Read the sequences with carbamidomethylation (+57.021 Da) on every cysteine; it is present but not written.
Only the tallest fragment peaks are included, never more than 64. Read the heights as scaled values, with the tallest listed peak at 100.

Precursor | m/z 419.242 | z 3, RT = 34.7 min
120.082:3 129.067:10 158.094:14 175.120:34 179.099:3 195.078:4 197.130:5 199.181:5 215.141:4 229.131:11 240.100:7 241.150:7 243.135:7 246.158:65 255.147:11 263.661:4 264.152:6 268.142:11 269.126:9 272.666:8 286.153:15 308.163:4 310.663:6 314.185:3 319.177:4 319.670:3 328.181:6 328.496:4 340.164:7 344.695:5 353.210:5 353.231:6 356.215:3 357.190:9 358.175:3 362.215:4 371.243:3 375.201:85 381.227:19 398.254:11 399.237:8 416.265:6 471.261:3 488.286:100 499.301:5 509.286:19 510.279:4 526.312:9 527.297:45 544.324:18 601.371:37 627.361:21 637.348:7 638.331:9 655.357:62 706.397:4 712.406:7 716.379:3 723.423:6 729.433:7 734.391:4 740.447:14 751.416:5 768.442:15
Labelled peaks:
175.120 → y1
246.158 → y2
375.201 → y3
488.286 → y4
601.371 → y5
729.433 → y6
286.153 → b2
399.237 → b3
527.297 → b4
264.152 → b4²⁺
655.357 → b5
328.181 → b5²⁺
768.442 → b6
158.094 → y1-NH3
229.131 → y2-NH3
357.190 → y3-H2O
358.175 → y3-NH3
179.099 → y3-H2O²⁺
471.261 → y4-NH3
712.406 → y6-NH3
356.215 → y6-H2O²⁺
268.142 → b2-H2O
269.126 → b2-NH3
381.227 → b3-H2O
509.286 → b4-H2O
255.147 → b4-H2O²⁺
637.348 → b5-H2O
638.331 → b5-NH3
319.177 → b5-H2O²⁺
319.670 → b5-NH3²⁺
751.416 → b6-NH3
371.243 → a3
499.301 → a4
627.361 → a5
740.447 → a6
215.141 → int. IE-CO
243.135 → int. IE
398.254 → int. RIQ
526.312 → int. RIQQ
Ranking:
- ERIQQLIEAR	99%
PTMs: none | Theoretical neutral mass: 1254.7044 Da | Protein's organism: Trichoplusia ni | Order not fixed by the main ion series: E1-R2

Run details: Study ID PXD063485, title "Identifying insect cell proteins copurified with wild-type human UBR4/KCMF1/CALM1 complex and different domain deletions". The sample originates from Trichoplusia ni. Experimental condition: strain: High Five cells; material: purified recombinant human UBR4/KCMF1/CALM1 complex with copurified insect proteins; extract: HisTrap affinity and size-exclusion purification. The enzyme used for digestion was trypsin. Run on Orbitrap Exploris 480, fragmented with HCD.